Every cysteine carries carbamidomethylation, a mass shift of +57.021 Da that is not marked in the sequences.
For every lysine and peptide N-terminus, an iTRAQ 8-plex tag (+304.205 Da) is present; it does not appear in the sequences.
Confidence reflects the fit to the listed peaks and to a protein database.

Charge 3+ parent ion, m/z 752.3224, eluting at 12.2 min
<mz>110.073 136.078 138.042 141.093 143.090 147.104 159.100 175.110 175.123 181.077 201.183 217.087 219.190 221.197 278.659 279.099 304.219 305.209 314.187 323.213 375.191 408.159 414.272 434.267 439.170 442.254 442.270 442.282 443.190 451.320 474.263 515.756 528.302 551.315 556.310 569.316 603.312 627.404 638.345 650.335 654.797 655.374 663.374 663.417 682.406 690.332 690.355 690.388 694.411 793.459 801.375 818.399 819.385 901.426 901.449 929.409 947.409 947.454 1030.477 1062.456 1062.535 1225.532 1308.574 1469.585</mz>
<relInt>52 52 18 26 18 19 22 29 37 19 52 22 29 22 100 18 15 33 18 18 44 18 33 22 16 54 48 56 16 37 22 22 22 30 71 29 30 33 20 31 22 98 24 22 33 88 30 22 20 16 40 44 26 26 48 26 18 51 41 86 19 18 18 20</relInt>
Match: HNVMDEYDEQSEVAER (99%)
Modified residues: only the fixed ones
Chemical formula: C86[13C]7H143N26[15N]O36S
Error: -29.3 ppm
Share of listed intensity explained: 58%
From protein: Thioredoxin-like 4, chloroplastic (Ahy_A04g019220, A0A445DFI7)
Taxon: Arachis hypogaea
Stretches of unproven order: A14-E15
Assigned peaks:
- 110.07: immonium H
- 136.08: immonium Y
- 175.12: y1
- 278.66: b2^2
- 279.10: int(YD)
- 305.21: intact tag
- 375.19: y3
- 414.27: a1
- 442.27: b1
- 474.26: y4
- 515.76: b6^2
- 528.30: a2
- 556.31: b2
- 603.31: y5
- 627.40: a3
- 638.35: b3-17
- 654.80: b8^2
- 655.37: b3
- 690.33: y6
- 801.38: y7-17
- 818.40: y7
- 901.45: b5
- 929.41: y8-18
- 947.45: y8
- 1030.48: b6
- 1062.46: y9
- 1225.53: y10
- 1308.57: b8
- 1469.59: y12

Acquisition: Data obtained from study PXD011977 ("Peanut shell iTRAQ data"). Source organism: Arachis hypogaea. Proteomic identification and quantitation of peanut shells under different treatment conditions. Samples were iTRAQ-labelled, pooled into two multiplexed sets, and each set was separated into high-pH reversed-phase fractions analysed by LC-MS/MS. Digested with trypsin. The measurements were made on TripleTOF 5600.